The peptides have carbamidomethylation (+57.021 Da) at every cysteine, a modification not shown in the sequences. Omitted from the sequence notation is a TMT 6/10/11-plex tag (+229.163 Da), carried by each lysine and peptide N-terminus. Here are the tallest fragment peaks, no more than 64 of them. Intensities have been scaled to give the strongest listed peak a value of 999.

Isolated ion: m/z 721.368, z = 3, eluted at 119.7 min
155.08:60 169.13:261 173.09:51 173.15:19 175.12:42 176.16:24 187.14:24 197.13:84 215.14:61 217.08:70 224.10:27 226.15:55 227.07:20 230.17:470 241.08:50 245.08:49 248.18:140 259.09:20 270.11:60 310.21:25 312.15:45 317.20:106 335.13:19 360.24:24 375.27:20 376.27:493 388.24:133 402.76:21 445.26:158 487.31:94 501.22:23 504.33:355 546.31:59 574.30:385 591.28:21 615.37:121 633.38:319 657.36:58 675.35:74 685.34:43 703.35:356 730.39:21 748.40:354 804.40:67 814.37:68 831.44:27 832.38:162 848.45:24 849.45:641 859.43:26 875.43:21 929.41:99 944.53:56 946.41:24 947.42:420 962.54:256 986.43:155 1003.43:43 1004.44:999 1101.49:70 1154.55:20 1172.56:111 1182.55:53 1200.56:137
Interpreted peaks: 376.27 [y1], 504.33 [y2], 633.38 [y3], 748.40 [y4], 849.45 [y5], 962.54 [y6], 317.20 [b1], 388.24 [b2], 445.26 [b3], 574.30 [b4], 703.35 [b5], 832.38 [b6], 947.42 [b7], 1004.44 [b8], 1101.49 [b9], 1200.56 [b10], 487.31 [y2-NH3], 615.37 [y3-H2O], 730.39 [y4-H2O], 831.44 [y5-H2O], 944.53 [y6-H2O], 685.34 [b5-H2O], 814.37 [b6-H2O], 929.41 [b7-H2O], 986.43 [b8-H2O], 1182.55 [b10-H2O], 360.24 [a2], 546.31 [a4], 675.35 [a5], 804.40 [a6], 1172.56 [a10], 155.08 [int(GP)], 169.13 [int(PV-CO)], 187.14 [int(LT-CO)], 197.13 [int(PV)], 215.14 [int(LT)], 217.08 [int(TD)], 227.07 [int(ED-H2O)], 241.08 [int(EE-H2O)], 245.08 [int(ED)], 259.09 [int(EE)], 270.11 [int(DGP)], 310.21 [int(PVL)], 230.17 [whole tag]
Proposed peptide: SAGEEEDGPVLTDEQK 0.99
PTMs: only the fixed ones
Theoretical neutral mass: 2161.0792 Da
Backbone bonds with an ion: 15 of 15
Organism: Homo sapiens
Precursor neutral mass: 2161.082 Da

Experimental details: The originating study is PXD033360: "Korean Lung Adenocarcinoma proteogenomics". Organism: Homo sapiens. The sample: material: lung tissue; clinical group: never-smoker lung adenocarcinoma without EGFR or ALK alteration; extract: tryptic peptides, high-pH reversed-phase fraction, global proteome; fraction: 22. Protein cleavage by trypsin. MS instrument: Q Exactive | fragmentation: HCD.